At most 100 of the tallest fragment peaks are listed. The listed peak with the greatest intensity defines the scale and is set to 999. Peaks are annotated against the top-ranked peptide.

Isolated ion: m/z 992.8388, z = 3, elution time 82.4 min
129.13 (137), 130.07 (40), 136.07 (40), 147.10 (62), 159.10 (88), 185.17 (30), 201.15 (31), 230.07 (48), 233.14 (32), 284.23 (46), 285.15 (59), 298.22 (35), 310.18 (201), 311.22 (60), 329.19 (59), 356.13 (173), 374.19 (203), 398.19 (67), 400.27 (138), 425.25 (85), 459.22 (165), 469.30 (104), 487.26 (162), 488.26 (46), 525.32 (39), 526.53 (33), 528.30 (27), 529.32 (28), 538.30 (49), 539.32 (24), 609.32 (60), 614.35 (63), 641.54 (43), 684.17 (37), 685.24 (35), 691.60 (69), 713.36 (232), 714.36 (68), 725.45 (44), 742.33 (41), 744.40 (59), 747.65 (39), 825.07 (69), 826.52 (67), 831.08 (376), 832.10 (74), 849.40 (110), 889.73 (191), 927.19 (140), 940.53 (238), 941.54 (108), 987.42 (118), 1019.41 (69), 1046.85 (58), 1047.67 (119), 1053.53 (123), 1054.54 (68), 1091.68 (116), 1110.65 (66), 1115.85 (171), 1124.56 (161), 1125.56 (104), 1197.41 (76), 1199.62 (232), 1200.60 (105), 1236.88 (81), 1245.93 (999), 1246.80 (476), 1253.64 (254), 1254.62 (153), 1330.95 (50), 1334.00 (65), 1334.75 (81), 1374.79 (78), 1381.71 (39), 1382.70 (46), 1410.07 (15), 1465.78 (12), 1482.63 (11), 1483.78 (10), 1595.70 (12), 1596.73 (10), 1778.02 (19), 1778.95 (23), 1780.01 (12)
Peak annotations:
129.13,y1-H2O
136.07,Imm-Y
147.10,y1
159.10,b2
230.07,b3
310.18,y2
356.13,b5-H2O
374.19,b5
425.25,y3
459.22,a6
469.30,b6-H2O
487.26,b6
488.26,b6 13C
538.30,y4
609.32,y5
742.33,b15^2
831.08,y22^3
889.73,y16^2
927.19,b18^2
940.53,y8
941.54,y8 13C
1053.53,y9
1054.54,y9 13C
1115.85,y20^2
1124.56,y10
1125.56,y10 13C
1197.41,y21^2
1199.62,b12
1200.60,b12 13C
1236.88,y22-H2O^2
1245.93,y22^2
1253.64,y11
1254.62,y11 13C
1330.95,y24^2
1381.71,y12
1778.02,y16
1778.95,y16 13C
Leading candidate: SAASGIPYHSEVPVSLKEAICEVALDYK, almost certain, 99%
Modified residues: none | Formula: C133H210N32O43S | Matched intensity: 63% | Backbone bonds with an ion: 19 of 27 | Neutral mass: 2975.495 Da | Residues whose order the peaks leave open: S1-A2, H9-V12, P13-S15, C21-V23

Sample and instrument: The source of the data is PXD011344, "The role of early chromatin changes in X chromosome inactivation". Sample from Mus musculus. Recorded for this sample: strain: TX1072 female embryonic stem cell line or derived clone; material: embryonic stem cell nuclear extract; extract: anti-FLAG immunoprecipitation, on-bead digest. Cleavage enzyme: trypsin. Instrument used: Orbitrap Fusion. Fragmentation used: HCD. MS2 resolution: low (0.5 m/z tolerance).